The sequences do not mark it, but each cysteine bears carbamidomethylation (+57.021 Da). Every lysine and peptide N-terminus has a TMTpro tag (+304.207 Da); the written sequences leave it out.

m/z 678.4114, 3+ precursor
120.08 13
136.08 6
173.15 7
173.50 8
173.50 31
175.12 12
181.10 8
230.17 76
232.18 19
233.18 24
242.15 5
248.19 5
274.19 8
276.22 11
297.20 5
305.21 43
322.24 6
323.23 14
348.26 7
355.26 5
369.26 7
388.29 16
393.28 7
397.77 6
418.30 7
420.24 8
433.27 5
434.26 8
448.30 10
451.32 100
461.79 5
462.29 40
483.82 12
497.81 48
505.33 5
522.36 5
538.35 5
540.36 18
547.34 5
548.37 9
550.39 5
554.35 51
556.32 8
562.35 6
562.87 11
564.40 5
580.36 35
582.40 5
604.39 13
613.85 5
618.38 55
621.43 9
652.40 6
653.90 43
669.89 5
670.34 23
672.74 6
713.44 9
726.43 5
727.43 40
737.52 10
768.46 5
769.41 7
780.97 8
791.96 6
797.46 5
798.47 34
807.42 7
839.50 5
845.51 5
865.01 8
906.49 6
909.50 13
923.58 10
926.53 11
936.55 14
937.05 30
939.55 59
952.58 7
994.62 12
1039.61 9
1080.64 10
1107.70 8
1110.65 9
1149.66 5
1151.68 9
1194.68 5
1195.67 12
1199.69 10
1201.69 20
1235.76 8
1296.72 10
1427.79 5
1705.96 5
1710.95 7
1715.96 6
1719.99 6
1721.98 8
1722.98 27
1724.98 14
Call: KGEALQAFEK
Estimated probability: 99%
Molecular formula: C74[13C]21H156N16[15N]6O25 | Precursor error: -0.7 ppm | Explained intensity: 44% | Backbone bonds with an ion: 9 of 9 | Residues whose order the peaks leave open: none
Ions assigned: 451.32 y1, 618.38 b6(2+), 554.35 b5(2+), 497.81 b4(2+), 305.21 whole tag, 653.90 b7(2+), 727.43 y3, 462.29 b3(2+), 580.36 y2, 798.47 y4, 120.08 immonium F, 909.50 y5-17, 994.62 b4, 926.53 y5, 1296.72 y9, 737.52 b1, 923.58 b3, 1110.65 y7, 1039.61 y6, 1235.76 b6, 1107.70 b5, 369.26 b1(2+), 397.77 b2(2+), 562.35 y2-18, 791.96 b9(2+), 672.74 precursor-17(3+), 242.15 int LQ

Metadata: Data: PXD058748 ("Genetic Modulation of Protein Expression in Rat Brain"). The sample originates from Rattus norvegicus. Cleaved with trypsin. Note that the data were acquired on Orbitrap Fusion with HCD fragmentation.